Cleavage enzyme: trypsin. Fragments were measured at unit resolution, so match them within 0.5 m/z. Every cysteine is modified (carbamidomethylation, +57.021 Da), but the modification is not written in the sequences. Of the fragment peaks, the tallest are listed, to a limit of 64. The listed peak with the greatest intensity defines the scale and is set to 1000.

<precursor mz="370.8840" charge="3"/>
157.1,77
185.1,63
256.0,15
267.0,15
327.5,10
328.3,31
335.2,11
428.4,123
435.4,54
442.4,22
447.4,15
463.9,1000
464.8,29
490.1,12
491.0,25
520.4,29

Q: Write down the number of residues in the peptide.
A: Its length is 11 residues.

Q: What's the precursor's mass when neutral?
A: 1109.630 Da, which is the difference m/z − 1.00728 multiplied by 3.

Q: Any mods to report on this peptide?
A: No reportable modification.

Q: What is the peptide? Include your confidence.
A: ALAEAGRPLGR (99%)

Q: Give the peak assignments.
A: b2 185.1, y8++ 428.4, y4 442.4, y9++ 463.9, y10++ 520.4

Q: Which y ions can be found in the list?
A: y4, y8, y9 and y10.

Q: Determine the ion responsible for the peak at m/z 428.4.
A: The peak at m/z 428.4 is assigned to y8++, which represents the last 8 residues (EAGRPLGR), charge 2+.